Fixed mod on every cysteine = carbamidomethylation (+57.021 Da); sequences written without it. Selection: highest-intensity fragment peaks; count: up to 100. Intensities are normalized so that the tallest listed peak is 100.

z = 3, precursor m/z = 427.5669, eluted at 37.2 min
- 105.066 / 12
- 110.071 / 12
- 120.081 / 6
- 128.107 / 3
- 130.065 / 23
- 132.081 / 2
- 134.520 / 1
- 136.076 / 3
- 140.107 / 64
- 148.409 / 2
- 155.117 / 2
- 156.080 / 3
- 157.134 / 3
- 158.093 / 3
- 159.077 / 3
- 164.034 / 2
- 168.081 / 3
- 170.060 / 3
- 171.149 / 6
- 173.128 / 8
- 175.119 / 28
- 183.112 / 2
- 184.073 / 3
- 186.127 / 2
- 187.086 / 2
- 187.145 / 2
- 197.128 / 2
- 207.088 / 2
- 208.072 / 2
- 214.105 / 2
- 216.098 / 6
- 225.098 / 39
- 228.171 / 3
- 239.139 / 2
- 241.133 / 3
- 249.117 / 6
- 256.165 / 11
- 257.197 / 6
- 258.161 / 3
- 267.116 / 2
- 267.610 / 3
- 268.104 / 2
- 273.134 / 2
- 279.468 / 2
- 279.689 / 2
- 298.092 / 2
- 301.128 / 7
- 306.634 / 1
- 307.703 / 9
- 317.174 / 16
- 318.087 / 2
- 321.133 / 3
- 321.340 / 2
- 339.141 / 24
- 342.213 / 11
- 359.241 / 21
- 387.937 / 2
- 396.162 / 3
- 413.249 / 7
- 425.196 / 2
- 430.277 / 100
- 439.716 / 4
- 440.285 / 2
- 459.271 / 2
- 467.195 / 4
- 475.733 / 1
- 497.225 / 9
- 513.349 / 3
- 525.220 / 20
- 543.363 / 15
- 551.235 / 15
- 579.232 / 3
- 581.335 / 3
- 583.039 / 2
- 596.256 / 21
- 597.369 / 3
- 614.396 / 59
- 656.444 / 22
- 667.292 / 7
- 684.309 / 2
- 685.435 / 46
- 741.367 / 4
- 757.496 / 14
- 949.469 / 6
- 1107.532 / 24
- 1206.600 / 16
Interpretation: SHNWAAK(prop)AK(prop)R (very likely, 90%)
Modified residues: propionylation on K7 and propionylation on K9
Formula: C57H89N19O15
Mass error: +0.2 ppm
Share of listed intensity explained: 55%
Bond coverage: 8 of 9
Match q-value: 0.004
Source protein: Large ribosomal subunit protein eL37B (RPL37B, P51402)
Residues the ladder does not order: S1-H2
Peak labels:
175.119: y1 +R
359.241: y2 +K(prop)
430.277: y3 +A
614.396: y4 +K(prop)
307.703: y4(2+)
685.435: y5 +A
225.098: b2 +SH
339.141: b3 +N
525.220: b4 +W
596.256: b5 +A
667.292: b6 +A
158.093: y1-NH3
342.213: y2-NH3
413.249: y3-NH3
597.369: y4-NH3
207.088: b2-H2O
321.133: b3-H2O
579.232: b5-NH3
497.225: a4
228.171: int. AK(prop)-CO
256.165: int. AK(prop)
273.134: int. NW-CO
301.128: int. NW
440.285: int. K(prop)AK(prop)
110.071: H immonium

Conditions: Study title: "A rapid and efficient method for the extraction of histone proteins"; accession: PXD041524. The origin of the sample is Saccharomyces cerevisiae. The study develops a filter-aided sample preparation method using acidified ethanol to extract histones from yeast and mammalian cells, aiming to preserve histone integrity and prevent H3 N-terminal clipping. Histone modifications are then profiled by LC-MS/MS, including in fungal clinical isolates available in small amounts. For digestion, trypsin was used. Tandem mass spectra were obtained on Q Exactive HF.